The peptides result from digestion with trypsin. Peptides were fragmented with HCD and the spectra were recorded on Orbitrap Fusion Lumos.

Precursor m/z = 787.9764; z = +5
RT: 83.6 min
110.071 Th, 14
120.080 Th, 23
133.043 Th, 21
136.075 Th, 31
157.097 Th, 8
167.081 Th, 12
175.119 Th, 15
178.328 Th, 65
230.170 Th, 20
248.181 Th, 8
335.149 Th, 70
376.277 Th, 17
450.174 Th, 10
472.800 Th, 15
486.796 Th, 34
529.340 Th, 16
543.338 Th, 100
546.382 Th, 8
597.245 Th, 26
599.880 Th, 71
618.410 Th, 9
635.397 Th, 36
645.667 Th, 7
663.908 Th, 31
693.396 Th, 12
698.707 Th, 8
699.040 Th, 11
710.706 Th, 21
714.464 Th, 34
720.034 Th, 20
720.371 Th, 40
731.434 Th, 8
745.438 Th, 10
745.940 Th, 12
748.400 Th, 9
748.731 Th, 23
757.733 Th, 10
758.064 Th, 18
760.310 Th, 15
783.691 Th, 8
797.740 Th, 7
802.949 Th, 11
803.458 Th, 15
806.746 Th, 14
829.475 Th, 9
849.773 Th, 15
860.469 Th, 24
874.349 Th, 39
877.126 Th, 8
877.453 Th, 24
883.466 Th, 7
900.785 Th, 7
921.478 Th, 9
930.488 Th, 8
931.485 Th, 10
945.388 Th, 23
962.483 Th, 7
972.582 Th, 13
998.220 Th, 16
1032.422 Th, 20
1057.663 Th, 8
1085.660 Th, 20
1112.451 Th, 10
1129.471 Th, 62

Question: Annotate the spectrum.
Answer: 175.12 = y_1 +R | 335.15 = y_2 +C[Carbamidomethyl] | 450.17 = y_3 +D | 597.25 = y_4 +F | 760.31 = y_5 +Y | 874.35 = y_6 +N | 945.39 = y_7 +A | 1032.42 = y_8 +S | 1129.47 = y_9 +P | 972.58 = b_7 | 486.80 = b_7 2+ | 1085.66 = b_8 +L | 543.34 = b_8 2+ | 599.88 = b_9 2+ +I | 635.40 = b_10 2+ +A | 663.91 = b_11 2+ +G | 745.44 = b_12 2+ +Y | 802.95 = b_13 2+ +D | 860.47 = b_14 2+ +D | 962.48 = b_16 2+ +M[Oxidation]G | 720.03 = b_18 3+ +PH | 757.73 = b_19 3+ +I | 806.75 = b_20 3+ +F | 1112.45 = y_9-NH3 | 157.10 = int GV | 110.07 = immonium H | 120.08 = immonium F | 133.04 = immonium C(cam) | 136.08 = immonium Y | 230.17 = intact tag | 720.37 = b_18 3+ isotope | 745.94 = b_12 2+ isotope | 758.06 = b_19 3+ isotope | 803.46 = b_13 2+ isotope

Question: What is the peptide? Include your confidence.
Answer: [TMT6plex]-RPYGVGLLIAGYDDM[Oxidation]GPHIFQTC[Carbamidomethyl]PSANYFDC[Carbamidomethyl]R (99%)

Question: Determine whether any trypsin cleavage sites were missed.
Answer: No site was missed.

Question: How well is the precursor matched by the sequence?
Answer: From the calculated m/z, 787.9759, an error of +0.6 ppm follows.

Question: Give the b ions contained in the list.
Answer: b7, b8, b9, b10, b11, b12, b13, b14, b16, b18, b19 and b20.

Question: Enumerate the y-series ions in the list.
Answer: y1, y2, y3, y4, y5, y6, y7, y8 and y9.